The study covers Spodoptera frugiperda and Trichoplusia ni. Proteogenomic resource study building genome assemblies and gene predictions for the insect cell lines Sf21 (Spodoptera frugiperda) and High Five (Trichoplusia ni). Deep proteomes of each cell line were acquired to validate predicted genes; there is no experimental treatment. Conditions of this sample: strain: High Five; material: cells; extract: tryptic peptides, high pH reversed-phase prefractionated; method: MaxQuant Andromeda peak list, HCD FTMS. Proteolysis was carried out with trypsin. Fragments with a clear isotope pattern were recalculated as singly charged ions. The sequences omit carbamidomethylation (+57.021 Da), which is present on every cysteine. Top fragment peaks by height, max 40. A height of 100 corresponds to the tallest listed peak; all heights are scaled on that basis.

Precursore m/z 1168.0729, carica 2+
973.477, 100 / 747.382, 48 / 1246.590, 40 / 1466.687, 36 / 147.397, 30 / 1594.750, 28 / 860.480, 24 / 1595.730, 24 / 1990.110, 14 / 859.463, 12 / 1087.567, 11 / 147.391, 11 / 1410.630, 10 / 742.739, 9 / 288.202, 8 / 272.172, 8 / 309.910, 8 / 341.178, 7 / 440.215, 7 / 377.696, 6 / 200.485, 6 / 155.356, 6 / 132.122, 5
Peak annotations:
272.172: y2
747.382: y6
973.477: y8
1246.590: y10
1466.687: y12
1594.750: y13
Likeliest peptide: AVLENTLQGYCLPEPYNTPR - good, 90%
Modifications: only the fixed ones
Molecular formula: C103H159N27O33S
Monoisotopic mass: 2334.1314 Da
Error: -0.1 ppm
Matched intensity: 57%
Observed mass: 2334.131 Da
Stretches of unproven order: A1-L7, G9-Y10, C11-L12, P13-E14, P15-T18, P19-R20